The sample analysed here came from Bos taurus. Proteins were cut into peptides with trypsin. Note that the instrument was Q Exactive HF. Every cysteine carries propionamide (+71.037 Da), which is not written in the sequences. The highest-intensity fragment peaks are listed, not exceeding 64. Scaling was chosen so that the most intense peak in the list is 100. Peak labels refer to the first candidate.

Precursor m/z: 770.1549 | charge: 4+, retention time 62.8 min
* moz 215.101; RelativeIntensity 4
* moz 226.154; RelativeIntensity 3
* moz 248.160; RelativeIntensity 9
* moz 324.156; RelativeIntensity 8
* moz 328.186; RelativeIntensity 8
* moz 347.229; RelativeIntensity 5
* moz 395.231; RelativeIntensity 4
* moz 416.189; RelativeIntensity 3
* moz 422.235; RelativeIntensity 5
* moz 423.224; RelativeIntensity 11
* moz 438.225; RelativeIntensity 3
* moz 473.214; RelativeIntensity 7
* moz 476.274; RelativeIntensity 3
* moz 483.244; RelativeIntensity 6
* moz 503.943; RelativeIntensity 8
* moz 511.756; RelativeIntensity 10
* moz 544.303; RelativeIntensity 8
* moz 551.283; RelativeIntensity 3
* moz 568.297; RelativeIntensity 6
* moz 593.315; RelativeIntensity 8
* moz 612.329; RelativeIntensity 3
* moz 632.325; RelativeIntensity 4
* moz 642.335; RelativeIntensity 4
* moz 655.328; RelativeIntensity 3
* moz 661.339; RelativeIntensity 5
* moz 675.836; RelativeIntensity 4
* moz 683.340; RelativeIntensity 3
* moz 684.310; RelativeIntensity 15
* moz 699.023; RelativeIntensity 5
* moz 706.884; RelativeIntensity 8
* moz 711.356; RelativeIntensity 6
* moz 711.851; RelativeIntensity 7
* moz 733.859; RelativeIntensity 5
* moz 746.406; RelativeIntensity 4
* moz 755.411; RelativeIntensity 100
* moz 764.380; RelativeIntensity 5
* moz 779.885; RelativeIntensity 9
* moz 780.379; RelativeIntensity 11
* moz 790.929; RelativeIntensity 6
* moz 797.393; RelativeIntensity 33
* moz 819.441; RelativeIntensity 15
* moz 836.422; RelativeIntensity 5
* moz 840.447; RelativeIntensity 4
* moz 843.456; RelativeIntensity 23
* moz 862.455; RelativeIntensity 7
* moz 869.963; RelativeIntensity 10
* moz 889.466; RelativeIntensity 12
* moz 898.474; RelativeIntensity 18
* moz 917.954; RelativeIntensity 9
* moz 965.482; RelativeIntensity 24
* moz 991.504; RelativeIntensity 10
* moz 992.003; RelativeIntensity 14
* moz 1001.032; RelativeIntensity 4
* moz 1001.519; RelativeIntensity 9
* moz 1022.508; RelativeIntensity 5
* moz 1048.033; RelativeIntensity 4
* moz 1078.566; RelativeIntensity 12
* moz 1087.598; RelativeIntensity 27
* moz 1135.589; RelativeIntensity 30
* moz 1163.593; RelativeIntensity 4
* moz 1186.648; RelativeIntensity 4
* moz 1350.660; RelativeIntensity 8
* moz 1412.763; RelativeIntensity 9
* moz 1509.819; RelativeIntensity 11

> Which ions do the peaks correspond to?
mz,ion
248.160,y(2) +TK
347.229,y(3) +V
476.274,y(4) +E
862.455,y(8)
1087.598,y(10) +PK
544.303,y(10)^2
1412.763,y(13) +PEV
706.884,y(13)^2
1509.819,y(14) +P
755.411,y(14)^2
503.943,y(14)^3
790.929,y(15)^2 +A
819.441,y(16)^2 +G
869.963,y(17)^2 +T
898.474,y(18)^2 +G
684.310,b(6)
797.393,b(7) +I
965.482,b(9) +PA
483.244,b(9)^2
1078.566,b(10) +L
1135.589,b(11) +G
568.297,b(11)^2
746.406,y(14)-H2O^2
889.466,y(18)-H2O^2
992.003,y(20)-NH3^2
661.339,b(13)-H2O^2
226.154,int(PK)
324.156,int(PPE)
423.224,int(PPEV)

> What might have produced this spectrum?
1. LNDGHFIPALGFGTGAPPEVPKSEAVEVTK, probability 0.99
Probably mixed in: VDLFYLHAPDHGTPVEETLR, 3+, precursor 770.39. Ions: b(2) 215.101, b(3) 328.186, y(7) 843.456, y(9) 1001.519, y(12) 1350.660